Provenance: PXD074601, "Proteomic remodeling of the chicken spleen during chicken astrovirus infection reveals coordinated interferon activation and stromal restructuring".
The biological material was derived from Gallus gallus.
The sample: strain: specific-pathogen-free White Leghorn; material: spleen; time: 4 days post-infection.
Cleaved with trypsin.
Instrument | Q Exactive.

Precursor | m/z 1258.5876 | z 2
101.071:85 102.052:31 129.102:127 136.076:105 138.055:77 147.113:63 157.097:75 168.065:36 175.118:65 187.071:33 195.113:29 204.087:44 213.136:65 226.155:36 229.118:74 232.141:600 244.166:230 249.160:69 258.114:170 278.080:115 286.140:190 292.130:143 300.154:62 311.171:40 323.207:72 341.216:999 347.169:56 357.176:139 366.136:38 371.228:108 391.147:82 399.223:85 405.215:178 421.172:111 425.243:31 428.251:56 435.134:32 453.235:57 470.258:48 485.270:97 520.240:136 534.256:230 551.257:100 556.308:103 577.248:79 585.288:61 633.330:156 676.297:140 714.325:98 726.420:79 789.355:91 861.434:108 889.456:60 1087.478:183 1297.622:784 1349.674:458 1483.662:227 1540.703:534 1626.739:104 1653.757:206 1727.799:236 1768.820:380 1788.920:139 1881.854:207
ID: VGEIC[+45.9877]QITC[+45.9877]KPEYAYGLAGSPPK
Confidence in the match: very strong, 99%
PTMs: methylthio (MMTS) blocking on C5 and methylthio (MMTS) blocking on C9 | Formula: C110H174N26O33S4 | Monoisotopic mass: 2515.1619 Da | Error: -0.5 ppm | Explained intensity: 39% | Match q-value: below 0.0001 | Observed mass: 2515.161 Da
Interpreted peaks: y1 (147.113), y2 (244.166), y3 (341.216), y4 (428.251), y5 (485.270), y6 (556.308), y8 (726.420), y13 (1349.674), y16 (1727.799), b2 (157.097), b3 (286.140), b4 (399.223), b7 (789.355), y2-H2O (226.155), y3-H2O (323.207), a2 (129.102), a4 (371.228), int(AYG) (292.130), int(GEI) (300.154), int(IC[+45.9877]Q) (391.147), int(AYGL) (405.215), Imm-Q (101.071), Imm-Y (136.076)